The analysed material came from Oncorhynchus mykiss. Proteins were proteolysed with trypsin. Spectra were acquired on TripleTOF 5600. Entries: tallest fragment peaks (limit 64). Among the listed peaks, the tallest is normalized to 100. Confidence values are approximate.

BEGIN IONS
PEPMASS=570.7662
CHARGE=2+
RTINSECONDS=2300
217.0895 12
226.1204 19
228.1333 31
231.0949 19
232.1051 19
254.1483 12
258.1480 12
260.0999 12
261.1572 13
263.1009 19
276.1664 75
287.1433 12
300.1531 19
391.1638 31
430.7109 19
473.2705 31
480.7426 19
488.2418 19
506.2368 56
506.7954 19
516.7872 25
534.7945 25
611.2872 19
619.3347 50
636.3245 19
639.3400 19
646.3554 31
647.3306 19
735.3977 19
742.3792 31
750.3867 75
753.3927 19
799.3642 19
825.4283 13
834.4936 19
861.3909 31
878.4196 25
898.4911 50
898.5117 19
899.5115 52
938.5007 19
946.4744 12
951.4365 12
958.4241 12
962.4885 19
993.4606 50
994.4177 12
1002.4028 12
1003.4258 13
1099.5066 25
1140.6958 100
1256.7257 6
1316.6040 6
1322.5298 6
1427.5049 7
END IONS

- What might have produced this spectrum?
  FDQMLTEEK [confident]

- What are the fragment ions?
  258.1480 y2-H2O, 263.1009 b2, 391.1638 b3, 430.7109 y7-H2O^2, 488.2418 y4-H2O, 506.2368 y4, 619.3347 y5, 861.3909 y7-NH3, 878.4196 y7, 993.4606 y8, 994.4177 b8

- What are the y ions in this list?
  y4, y5, y7 and y8.

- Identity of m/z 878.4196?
  m/z 878.4196 is due to y7, that is, the last 7 residues (QMLTEEK), charge 1+.

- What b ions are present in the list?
  b2, b3 and b8.